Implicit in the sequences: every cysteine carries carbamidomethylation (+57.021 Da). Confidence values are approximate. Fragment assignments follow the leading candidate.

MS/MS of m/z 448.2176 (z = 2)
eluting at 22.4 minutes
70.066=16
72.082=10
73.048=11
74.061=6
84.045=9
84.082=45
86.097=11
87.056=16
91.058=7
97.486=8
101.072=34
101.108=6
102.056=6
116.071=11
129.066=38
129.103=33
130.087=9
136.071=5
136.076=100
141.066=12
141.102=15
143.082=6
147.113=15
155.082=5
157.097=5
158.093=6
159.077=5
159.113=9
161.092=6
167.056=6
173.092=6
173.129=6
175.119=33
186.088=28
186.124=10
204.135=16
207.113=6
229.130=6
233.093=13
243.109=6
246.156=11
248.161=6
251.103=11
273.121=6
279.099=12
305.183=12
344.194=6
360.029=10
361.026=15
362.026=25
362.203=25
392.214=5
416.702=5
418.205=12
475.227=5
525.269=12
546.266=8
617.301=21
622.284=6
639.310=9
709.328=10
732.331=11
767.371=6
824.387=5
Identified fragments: 147.113 = y1 +K | 204.135 = y2 +G | 305.183 = y3 +T | 362.203 = y4 +G | 525.269 = y5 +Y | 639.310 = y6 +N | 767.371 = y8 +GA | 824.387 = y9 +G | 129.066 = b2 +AG | 186.088 = b3 +G | 129.103 = y1-H2O | 130.087 = y1-NH3 | 186.124 = y2-H2O | 344.194 = y4-H2O | 622.284 = y6-NH3 | 101.072 = a2 | 158.093 = a3 | 243.109 = int(GAN) | 74.061 = immonium T | 84.082 = immonium K-NH3 | 87.056 = immonium N | 101.108 = immonium K | 136.076 = immonium Y
Best match: AGGANYGTGK 99%
Formula: C37H58N12O14
Precursor error: +1.2 ppm
Matched intensity: 52%
Bond coverage: 9 of 9
Order not shown by the fragments: none

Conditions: Conditions of this sample: organism: Montipora capitata; material: coral tissue and skeletal matrix. The peptides result from digestion with trypsin. Tandem mass spectra were obtained on Q Exactive by means of HCD fragmentation.